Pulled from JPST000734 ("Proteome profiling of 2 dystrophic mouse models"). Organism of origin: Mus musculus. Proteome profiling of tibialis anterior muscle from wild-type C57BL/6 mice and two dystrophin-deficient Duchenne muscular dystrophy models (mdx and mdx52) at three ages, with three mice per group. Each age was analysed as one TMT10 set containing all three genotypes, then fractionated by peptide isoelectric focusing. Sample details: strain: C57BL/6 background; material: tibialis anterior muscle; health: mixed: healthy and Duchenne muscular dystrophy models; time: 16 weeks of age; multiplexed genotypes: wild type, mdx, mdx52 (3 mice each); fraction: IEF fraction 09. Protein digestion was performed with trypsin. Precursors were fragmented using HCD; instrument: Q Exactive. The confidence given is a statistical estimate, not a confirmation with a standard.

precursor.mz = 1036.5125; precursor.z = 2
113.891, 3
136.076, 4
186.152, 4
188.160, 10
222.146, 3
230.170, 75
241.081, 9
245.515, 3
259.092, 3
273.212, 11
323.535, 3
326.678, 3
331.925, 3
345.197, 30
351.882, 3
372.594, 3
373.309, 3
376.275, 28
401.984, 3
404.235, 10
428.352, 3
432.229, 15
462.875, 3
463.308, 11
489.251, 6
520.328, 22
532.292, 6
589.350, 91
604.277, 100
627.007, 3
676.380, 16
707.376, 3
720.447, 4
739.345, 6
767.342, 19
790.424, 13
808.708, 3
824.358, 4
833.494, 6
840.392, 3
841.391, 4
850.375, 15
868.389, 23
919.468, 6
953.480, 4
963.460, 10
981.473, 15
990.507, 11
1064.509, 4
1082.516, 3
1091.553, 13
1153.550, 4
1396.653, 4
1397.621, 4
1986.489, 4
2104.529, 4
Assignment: [TMT6plex]-DSGDYTITAENSS[Dehydrated]GSK[TMT6plex] [85%]
Mods: a TMT 6/10/11-plex tag on the N-terminus, dehydration on S13 and a TMT 6/10/11-plex tag on K16
Formula: C81[13C]8H140N20[15N]2O34
Error: -0.3 ppm
Bond coverage: 15 of 15
Protein: Titin (Ttn, A2ASS6)
Residues: 21151-21166
Neutral mass: 2071.010 Da
Peak annotations: 136.076 (imm. Y); 230.170 (whole tag); 345.197 (b1); 376.275 (y1); 404.235 (a2); 432.229 (b2); 463.308 (y2); 489.251 (b3); 520.328 (y3); 589.350 (y4); 604.277 (b4); 676.380 (y5); 739.345 (a5); 767.342 (b5); 790.424 (y6); 840.392 (a6); 850.375 (b6-H2O); 868.389 (b6); 919.468 (y7); 953.480 (a7); 963.460 (b7-H2O); 981.473 (b7); 990.507 (y8); 1064.509 (b8-H2O); 1082.516 (b8); 1091.553 (y9); 1153.550 (b9); 1396.653 (b11)